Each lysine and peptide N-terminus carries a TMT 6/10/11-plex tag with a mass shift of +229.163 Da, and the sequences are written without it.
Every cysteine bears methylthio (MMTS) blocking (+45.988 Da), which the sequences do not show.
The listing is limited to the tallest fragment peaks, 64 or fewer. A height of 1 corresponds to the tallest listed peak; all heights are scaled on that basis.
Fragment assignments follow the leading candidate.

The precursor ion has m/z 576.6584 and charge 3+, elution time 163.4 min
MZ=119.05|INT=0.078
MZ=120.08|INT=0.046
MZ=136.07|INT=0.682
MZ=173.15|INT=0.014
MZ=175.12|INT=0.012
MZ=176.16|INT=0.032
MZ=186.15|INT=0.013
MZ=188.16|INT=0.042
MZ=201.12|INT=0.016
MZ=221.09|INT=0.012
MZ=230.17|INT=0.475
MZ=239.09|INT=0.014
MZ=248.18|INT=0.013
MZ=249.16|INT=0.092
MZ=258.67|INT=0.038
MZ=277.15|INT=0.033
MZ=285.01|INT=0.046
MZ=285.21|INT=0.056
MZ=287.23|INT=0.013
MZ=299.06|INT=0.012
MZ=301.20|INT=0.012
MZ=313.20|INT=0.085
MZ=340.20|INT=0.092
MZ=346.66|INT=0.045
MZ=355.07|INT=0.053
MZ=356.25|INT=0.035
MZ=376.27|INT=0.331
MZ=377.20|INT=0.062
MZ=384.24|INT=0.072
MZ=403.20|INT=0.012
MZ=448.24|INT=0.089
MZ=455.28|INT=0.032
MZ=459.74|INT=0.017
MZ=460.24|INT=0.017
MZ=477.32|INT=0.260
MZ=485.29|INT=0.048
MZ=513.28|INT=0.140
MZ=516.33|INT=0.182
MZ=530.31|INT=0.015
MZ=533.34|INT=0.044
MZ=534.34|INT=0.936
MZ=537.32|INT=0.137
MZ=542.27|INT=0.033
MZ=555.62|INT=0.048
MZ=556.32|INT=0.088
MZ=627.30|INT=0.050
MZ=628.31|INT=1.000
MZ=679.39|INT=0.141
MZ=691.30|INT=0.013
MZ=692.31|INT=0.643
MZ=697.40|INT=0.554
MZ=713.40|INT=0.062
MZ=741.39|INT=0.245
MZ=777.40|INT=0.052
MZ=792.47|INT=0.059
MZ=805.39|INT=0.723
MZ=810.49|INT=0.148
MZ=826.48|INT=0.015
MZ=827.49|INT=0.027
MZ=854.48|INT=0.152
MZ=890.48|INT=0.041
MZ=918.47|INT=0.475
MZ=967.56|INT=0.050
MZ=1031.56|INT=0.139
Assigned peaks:
136.07: Imm-Y
221.09: internal YG
230.17: tag ion
249.16: internal LY-CO
258.67: y3-H2O 2+
277.15: internal LY
340.20: y4-H2O 2+
376.27: y1
377.20: b1
384.24: b2-CH4SO
448.24: b2
477.32: y2
513.28: b3-CH4SO
516.33: y3-H2O
534.34: y3
628.31: b4-CH4SO
679.39: y4-H2O
692.31: b4
697.40: y4
741.39: b5-CH4SO
777.40: a5
792.47: y5-H2O
805.39: b5
810.49: y5
854.48: b6-CH4SO
890.48: a6
918.47: b6
967.56: b7-CH4SO
1031.56: b7
Plausible peptides:
#1 M(+15.99)AEDLILYGTK [almost certain, 99%]
Mods: oxidation on M1
Theoretical neutral mass: 1726.9581 Da

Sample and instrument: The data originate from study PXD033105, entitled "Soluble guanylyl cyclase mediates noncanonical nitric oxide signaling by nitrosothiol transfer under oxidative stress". The study's record names Mus musculus and Rattus norvegicus. The study asks how soluble guanylyl cyclase (GC1) alpha subunit transfers nitrosothiols to other proteins (transnitrosation) under oxidative stress, including to oxidized thioredoxin 1 and RhoA. Cysteine S-nitrosation targets were identified by TMT-labelled quantitative proteomics with biotin-switch enrichment of modified peptides. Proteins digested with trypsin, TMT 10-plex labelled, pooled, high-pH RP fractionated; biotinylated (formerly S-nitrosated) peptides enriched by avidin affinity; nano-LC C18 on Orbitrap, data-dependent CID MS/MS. Cleavage enzyme: trypsin. Instrument | Q Exactive HF.